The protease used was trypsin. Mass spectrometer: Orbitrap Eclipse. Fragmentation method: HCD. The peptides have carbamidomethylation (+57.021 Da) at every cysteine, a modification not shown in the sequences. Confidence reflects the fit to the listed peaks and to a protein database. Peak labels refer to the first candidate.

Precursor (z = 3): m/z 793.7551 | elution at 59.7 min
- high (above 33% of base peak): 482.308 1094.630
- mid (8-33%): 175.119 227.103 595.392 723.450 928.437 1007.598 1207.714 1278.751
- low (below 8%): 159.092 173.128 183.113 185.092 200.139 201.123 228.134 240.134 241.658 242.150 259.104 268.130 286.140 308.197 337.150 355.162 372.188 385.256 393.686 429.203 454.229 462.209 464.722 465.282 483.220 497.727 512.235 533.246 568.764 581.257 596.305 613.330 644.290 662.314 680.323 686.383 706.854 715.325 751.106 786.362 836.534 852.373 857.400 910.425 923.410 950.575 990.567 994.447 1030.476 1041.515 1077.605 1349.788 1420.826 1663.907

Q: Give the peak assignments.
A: y_1 175.119; y_3 385.256; y_4 482.308; y_4^2+ 241.658; y_5 595.392; y_6 723.450; y_7 836.534; y_8 950.575; y_9 1007.598; y_10 1094.630; y_11 1207.714; y_12 1278.751; y_13 1349.788; y_14 1420.826; y_17 1663.907; b_11 1030.476; y_4-NH3 465.282; y_9-NH3 990.567; y_10-NH3 1077.605; b_2-H2O 227.103; b_5-H2O 512.235; int. LS-CO 173.128; int. LS-H2O 183.113; int. PS 185.092; int. NL-CO 200.139; int. LS 201.123; int. NL 228.134; int. LQ 242.150; int. SGN 259.104; int. TPS-H2O 268.130; int. TPS 286.140; int. LPP 308.197; int. LSGN 372.188

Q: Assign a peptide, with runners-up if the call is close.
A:
#1 (ac)-TTPSTSVGDAAAALSGNLQLPPLR	confident